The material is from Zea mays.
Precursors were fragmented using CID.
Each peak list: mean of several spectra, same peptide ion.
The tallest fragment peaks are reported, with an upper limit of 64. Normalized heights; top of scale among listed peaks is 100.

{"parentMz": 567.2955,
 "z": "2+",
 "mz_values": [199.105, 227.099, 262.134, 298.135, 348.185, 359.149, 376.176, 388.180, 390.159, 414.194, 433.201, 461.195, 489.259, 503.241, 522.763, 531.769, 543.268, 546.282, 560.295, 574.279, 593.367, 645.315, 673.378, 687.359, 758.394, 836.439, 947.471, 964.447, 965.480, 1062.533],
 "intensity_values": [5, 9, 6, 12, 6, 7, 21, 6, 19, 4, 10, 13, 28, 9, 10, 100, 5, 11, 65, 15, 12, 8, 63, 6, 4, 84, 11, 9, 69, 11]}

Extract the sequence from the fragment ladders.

At charge 2+, a precursor m/z of 567.2955 gives a neutral mass of 1132.576 Da.

Reading from the C-terminal end, the y series starts at water plus a proton (19.018):
y2 262.134: +243.116 = perhaps D + K, or G + W, or R + S (order unknown)
y3 376.176: +114.042 = N
y4 489.259: +113.083 = L/I
y5 560.295: +71.036 = A
y6 673.378: +113.083 = L/I
y7 836.439: +163.061 = Y
y8 965.480: +129.041 = E
y9 1062.533: +97.053 = P
Last y -> MH+ (whole peptide): 71.05 = A

b ladder, read from the N-terminal end, beginning with a proton (1.007):
b? 298.135: +297.128 = residues left unassigned
b? 461.195: +163.060 = Y
b? 574.279: +113.084 = L/I
b? 645.315: +71.036 = A
b? 758.394: +113.079 = L/I
Mass difference, last b ion to MH+ minus H2O: 357.18 = residues left unassigned

That gives APEYLALN<243.116>; these steps do not settle the rest. L = Leu or Ile.

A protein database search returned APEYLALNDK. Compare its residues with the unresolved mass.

243.116: DK, 243.122 by calculation
Total: 1132.576 Da calculated, 1132.576 Da from the precursor.

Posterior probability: 99%
Interpreted peaks: [(199.105, "PE-CO internal"), (227.099, "PE internal"), (262.134, "y(2)"), (298.135, "b(3)"), (348.185, "YLA internal"), (359.149, "y(3)-NH3"), (376.176, "y(3)"), (390.159, "PEY internal"), (414.194, "ALND internal"), (433.201, "a(4)"), (461.195, "b(4)"), (489.259, "y(4)"), (503.241, "PEYL internal"), (522.763, "y(9)-H2O(2+)"), (531.769, "y(9)(2+)"), (543.268, "y(5)-NH3"), (546.282, "a(5)"), (560.295, "y(5)"), (574.279, "b(5)"), (645.315, "b(6)"), (673.378, "y(6)"), (687.359, "PEYLAL internal"), (758.394, "b(7)"), (836.439, "y(7)"), (947.471, "y(8)-H2O"), (965.480, "y(8)"), (1062.533, "y(9)")]